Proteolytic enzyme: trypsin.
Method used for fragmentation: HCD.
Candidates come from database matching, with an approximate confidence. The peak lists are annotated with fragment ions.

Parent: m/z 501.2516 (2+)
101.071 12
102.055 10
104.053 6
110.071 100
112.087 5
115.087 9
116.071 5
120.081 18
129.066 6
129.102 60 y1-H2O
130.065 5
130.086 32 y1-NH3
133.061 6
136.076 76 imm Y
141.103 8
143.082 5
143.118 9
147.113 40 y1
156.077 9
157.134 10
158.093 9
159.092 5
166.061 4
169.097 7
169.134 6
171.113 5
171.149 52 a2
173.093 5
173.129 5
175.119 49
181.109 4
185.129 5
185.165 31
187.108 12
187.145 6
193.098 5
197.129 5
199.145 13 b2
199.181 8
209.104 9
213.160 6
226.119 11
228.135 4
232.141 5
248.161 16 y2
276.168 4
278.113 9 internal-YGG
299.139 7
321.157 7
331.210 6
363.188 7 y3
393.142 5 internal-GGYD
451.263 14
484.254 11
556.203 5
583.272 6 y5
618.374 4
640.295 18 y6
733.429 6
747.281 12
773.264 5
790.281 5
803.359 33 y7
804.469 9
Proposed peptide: VVYGGYDTK
Reliability: secure
Lower-ranked matches: -
Modifications: none
Formula: C46H68N10O15
Theoretical neutral mass: 1000.4866 Da
Matched intensity: 41%
Cleavages seen: 6 of 8
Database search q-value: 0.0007
Neutral mass: 1000.489 Da